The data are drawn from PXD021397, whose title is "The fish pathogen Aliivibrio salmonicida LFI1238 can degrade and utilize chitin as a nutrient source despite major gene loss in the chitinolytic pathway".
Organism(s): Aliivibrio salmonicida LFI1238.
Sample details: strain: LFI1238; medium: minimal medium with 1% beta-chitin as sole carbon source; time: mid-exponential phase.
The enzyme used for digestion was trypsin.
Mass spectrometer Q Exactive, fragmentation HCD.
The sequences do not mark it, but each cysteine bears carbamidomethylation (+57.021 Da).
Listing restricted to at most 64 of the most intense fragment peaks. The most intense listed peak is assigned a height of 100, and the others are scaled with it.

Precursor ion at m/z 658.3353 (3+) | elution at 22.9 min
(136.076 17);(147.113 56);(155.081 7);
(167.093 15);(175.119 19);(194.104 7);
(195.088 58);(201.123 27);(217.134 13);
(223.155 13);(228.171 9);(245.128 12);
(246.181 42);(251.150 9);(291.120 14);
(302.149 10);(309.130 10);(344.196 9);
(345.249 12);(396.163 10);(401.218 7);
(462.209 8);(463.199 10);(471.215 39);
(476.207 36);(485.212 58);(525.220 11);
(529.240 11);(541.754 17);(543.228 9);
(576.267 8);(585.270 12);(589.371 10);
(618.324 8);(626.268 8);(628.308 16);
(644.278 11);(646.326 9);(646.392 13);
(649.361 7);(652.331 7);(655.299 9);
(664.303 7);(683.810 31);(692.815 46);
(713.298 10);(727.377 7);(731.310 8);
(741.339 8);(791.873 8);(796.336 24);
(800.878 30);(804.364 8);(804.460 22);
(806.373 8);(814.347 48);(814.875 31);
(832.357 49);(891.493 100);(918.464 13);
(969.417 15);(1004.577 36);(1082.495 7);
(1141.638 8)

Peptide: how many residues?
19 residues in total.

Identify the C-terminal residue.
Lysine [K].

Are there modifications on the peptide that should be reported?
The answer is no.

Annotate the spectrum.
y1 = 147.11, y2 = 246.18, y3 = 345.25, y5 = 589.37, y6 = 646.39, y8 = 804.46, y9 = 891.49, y10 = 1004.58, y11 = 1141.64, y18 2+ = 918.46, b2 = 195.09, b3 = 309.13, b4 = 396.16, b5 = 543.23, b6 = 644.28, b7 = 731.31, b8 = 832.36, b9 = 969.42, b9 2+ = 485.21, b10 = 1082.50, b10 2+ = 541.75, b11 2+ = 585.27, b13 2+ = 664.30, b14 2+ = 692.82, b15 2+ = 741.34, b16 2+ = 814.88, y2-H2O = 228.17, b3-H2O = 291.12, b5-H2O = 525.22, b6-H2O = 626.27, b7-H2O = 713.30, b8-H2O = 814.35, b9-H2O 2+ = 476.21, b11-H2O 2+ = 576.27, b13-H2O 2+ = 655.30, b14-H2O 2+ = 683.81, a2 = 167.09, a8 = 804.36, prec-H2O 3+ = 652.33, internal GP = 155.08, internal IS = 201.12, internal PF-CO = 217.13, internal HI-CO = 223.16, internal PF = 245.13, internal HI = 251.15, internal GPF = 302.15, internal PFV = 344.20, internal GPFV = 401.22

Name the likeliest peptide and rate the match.
- HGNSFTSTHISGTGPFVVK, probability 99%

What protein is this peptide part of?
Transport protein, extracellular solute-binding protein (VSAL_I0095, B6EP54), residues 177 to 195.

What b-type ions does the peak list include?
b2, b3, b4, b5, b6, b7, b8, b9, b10, b11, b13, b14, b15 and b16.

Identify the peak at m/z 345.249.
m/z 345.249 corresponds to y3, i.e. the last 3 residues (VVK), charge 1+.

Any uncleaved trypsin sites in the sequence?
No site was missed.